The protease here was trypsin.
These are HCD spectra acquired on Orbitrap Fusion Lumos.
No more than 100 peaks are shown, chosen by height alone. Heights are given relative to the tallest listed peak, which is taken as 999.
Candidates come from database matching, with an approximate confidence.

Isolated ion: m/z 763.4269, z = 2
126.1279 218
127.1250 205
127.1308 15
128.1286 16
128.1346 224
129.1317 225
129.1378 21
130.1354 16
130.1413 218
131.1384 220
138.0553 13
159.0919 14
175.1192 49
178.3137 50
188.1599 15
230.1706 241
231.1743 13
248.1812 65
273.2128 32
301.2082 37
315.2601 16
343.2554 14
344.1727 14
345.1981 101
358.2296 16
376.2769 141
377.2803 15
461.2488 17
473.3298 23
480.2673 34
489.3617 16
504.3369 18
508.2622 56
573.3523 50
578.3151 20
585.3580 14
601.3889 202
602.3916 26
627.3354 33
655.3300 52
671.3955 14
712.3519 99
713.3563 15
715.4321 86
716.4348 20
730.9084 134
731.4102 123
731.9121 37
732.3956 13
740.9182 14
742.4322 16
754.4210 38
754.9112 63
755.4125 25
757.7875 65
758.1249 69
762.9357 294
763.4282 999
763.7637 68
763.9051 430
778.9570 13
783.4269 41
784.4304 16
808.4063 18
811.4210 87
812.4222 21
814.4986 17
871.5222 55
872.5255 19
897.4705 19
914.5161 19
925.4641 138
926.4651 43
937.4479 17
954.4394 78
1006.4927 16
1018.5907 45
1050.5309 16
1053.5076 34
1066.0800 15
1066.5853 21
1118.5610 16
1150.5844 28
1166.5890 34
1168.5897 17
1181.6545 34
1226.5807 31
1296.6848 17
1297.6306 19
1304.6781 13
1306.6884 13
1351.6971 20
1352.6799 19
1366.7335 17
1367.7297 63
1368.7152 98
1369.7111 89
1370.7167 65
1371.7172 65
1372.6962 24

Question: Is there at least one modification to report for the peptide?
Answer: Yes. To report: a TMT 6/10/11-plex tag on the N-terminus and a TMT 6/10/11-plex tag on K9.

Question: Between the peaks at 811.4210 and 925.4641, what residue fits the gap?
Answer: The observed gap, 114.0431, agrees with the residue mass of asparagine (N), 114.0429.

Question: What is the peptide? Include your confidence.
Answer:
1. [+229.1629]-DYFGVNPQK[+229.1629] [99%]

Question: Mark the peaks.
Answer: 763.4282 -> p++, 230.1706 -> intact tag, 129.1317 -> tag reporter, 128.1346 -> tag reporter, 131.1384 -> tag reporter, 126.1279 -> tag reporter, 130.1413 -> tag reporter, 127.1250 -> tag reporter, 601.3889 -> y3, 376.2769 -> y1, 925.4641 -> b6, 345.1981 -> b1, 712.3519 -> b4, 811.4210 -> b5, 715.4321 -> y4, 754.9112 -> p-NH3++, 508.2622 -> b2, 871.5222 -> y6, 655.3300 -> b3, 1018.5907 -> y7, 926.4651 -> b6 M+1, 783.4269 -> a5, 754.4210 -> p-H2O++, 1181.6545 -> y8, 480.2673 -> a2, 627.3354 -> a3, 1150.5844 -> b8, 602.3916 -> y3 M+1, 755.4125 -> p-NH3++ M+1, 129.1378 -> tag reporter, 812.4222 -> b5 M+1, 716.4348 -> y4 M+1, 897.4705 -> a6, 872.5255 -> y6 M+1, 504.3369 -> y2, 814.4986 -> y5, 130.1354 -> tag reporter, 784.4304 -> a5 M+1, 128.1286 -> tag reporter, 713.3563 -> b4 M+1, 127.1308 -> tag reporter, 377.2803 -> y1 M+1, 231.1743 -> intact tag M+1

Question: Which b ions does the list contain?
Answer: b1, b2, b3, b4, b5, b6 and b8.

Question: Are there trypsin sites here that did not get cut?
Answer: No, none.